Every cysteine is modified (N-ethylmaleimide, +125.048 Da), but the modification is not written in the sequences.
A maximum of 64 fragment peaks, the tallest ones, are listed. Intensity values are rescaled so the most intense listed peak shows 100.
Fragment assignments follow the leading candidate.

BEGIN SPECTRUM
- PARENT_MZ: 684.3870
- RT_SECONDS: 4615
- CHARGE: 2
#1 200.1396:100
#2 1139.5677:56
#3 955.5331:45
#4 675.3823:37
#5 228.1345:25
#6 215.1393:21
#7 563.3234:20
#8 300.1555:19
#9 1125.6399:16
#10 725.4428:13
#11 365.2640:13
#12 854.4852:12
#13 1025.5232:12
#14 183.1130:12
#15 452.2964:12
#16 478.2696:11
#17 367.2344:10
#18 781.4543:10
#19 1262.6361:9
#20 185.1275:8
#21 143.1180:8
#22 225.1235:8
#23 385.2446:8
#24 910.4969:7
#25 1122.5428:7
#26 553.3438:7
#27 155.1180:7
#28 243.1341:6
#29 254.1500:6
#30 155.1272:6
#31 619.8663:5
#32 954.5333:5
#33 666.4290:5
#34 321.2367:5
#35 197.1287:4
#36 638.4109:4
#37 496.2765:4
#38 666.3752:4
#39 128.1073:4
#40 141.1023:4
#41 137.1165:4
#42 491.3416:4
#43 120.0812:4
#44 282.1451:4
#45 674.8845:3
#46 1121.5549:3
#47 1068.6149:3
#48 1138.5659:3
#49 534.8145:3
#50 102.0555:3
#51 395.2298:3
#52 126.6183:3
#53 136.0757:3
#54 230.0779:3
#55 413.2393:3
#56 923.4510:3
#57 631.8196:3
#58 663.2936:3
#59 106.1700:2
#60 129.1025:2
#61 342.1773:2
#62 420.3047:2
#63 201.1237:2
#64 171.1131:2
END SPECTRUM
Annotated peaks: 102.06 -> a1; 120.08 -> imm. F; 143.12 -> internal LG-CO; 171.11 -> internal LG; 185.13 -> y1; 215.14 -> a2; 225.12 -> b2-H2O; 243.13 -> b2; 282.15 -> b3-H2O; 300.16 -> b3; 321.24 -> y2; 385.24 -> a4; 395.23 -> b4-H2O; 413.24 -> b4; 420.30 -> y3; 478.27 -> y8++; 491.34 -> y4; 496.28 -> b5-H2O; 534.81 -> y9++; 563.32 -> y10++; 619.87 -> y11++; 638.41 -> y5; 675.38 -> precursor-H2O++; 725.44 -> y6; 854.49 -> y7; 955.53 -> y8; 1068.61 -> y9; 1125.64 -> y10
Possible peptides: {"ELGITESFAVK(+8.01)R(+10.01)": "confident, 99%"}
PTMs: a heavy SILAC label on K11 and a heavy SILAC label on R12
Formula: C48[13C]12H100N10[15N]6O19
Share of listed intensity explained: 44%
Cleavages seen: 11 of 11
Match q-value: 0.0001
From protein: T-complex protein 1 subunit beta (CCT2, Q9W392)
Stretches of unproven order: none

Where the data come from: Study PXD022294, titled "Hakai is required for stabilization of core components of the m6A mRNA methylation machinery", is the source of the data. Material from Drosophila melanogaster was analysed. Sample conditions: strain: S2R+; material: cells; silac mix: Hakai knockdown (heavy) vs lacZ control knockdown (light), forward. The protease here was trypsin. Instrument and fragmentation method: Q Exactive Plus, HCD.